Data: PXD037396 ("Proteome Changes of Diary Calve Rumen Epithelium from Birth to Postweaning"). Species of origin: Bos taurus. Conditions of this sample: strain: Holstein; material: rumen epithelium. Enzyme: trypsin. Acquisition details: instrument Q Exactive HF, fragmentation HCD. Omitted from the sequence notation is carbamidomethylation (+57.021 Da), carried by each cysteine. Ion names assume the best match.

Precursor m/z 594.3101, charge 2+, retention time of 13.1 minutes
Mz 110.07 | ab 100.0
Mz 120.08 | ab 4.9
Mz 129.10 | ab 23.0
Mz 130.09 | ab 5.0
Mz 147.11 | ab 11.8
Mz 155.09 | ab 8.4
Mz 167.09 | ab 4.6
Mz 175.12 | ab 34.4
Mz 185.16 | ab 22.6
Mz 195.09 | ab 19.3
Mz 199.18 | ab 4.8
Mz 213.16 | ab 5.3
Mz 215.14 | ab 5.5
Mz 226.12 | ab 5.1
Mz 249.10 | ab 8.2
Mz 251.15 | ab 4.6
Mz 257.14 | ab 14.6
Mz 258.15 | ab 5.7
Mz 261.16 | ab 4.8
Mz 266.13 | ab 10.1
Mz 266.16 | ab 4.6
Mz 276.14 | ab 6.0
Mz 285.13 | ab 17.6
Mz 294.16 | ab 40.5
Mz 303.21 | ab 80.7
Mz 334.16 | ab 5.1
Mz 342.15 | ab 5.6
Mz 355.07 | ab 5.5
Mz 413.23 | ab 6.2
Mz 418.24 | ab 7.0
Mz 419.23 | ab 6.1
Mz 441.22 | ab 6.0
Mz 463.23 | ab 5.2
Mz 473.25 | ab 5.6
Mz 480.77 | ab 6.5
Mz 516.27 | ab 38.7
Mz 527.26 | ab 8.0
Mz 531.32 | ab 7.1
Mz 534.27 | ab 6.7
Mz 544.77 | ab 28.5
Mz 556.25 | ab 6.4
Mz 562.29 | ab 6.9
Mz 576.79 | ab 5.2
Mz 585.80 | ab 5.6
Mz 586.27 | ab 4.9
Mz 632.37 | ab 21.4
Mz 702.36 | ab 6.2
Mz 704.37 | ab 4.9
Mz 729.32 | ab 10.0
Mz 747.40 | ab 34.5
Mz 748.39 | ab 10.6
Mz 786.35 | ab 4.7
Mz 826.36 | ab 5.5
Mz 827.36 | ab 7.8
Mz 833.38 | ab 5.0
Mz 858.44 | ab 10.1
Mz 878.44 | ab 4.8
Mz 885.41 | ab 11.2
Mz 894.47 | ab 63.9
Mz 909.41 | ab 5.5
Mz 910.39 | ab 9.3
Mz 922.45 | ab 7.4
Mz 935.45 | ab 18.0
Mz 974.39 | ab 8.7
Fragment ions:
  175.12 y(1)
  303.21 y(2)
  418.24 y(3)
  632.37 y(5)
  747.40 y(6)
  894.47 y(7)
  516.27 y(8)++
  544.77 y(9)++
  294.16 b(3)
  441.22 b(4)
  556.25 b(5)
  885.41 b(8)
  276.14 b(3)-H2O
  129.10 a(2)
  266.16 a(3)
  413.23 a(4)
  585.80 p-NH3++
  167.09 internal GH-CO
  195.09 internal GH
  257.14 internal HF-CO
  285.13 internal HF
  342.15 internal GHF
  110.07 immonium H
  120.08 immonium F
Candidates: {"VGHFDTLN[Deamidated]KR": "99%"}
Mods: deamidation on N8
Elemental formula: C52H82N16O16
Monoisotopic mass: 1186.6095 Da
Bond coverage: 8 of 9
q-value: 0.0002
Taxon: Bos taurus
Residues the ladder does not order: T6-L7